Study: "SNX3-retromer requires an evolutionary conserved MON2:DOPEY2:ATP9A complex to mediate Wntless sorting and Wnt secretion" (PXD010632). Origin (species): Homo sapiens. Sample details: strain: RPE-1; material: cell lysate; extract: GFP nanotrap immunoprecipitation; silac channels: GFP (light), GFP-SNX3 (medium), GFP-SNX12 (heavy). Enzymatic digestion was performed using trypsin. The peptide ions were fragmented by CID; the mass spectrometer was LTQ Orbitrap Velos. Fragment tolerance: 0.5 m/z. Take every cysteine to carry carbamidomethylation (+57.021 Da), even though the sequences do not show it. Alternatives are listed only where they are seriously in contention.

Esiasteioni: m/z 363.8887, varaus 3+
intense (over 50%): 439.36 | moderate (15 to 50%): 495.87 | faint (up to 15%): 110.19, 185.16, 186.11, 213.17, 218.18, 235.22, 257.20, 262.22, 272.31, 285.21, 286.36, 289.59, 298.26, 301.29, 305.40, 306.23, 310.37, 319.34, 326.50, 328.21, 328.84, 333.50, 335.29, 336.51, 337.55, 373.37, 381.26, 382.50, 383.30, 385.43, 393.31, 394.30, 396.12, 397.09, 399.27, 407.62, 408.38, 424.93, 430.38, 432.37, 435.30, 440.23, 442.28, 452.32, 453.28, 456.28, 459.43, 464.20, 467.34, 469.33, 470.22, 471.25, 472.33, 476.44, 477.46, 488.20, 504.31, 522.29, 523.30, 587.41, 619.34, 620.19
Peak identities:
y8 2+ 439.36
y9 2+ +L 495.87
b2 +VL 213.17
a2 185.16
Proposed peptides:
- VLLGETGK[Label:13C(6)15N(2)]EK[Label:13C(6)15N(2)]	secure
Precursor error: +2.8 ppm
Matched intensity: 44%
Bond coverage: 2 of 9
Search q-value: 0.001
Protein match: Small ribosomal subunit protein uS17 (RPS11, P62280)
Residues: 23-32
Species: Homo sapiens
Residues whose order the peaks leave open: L3-K10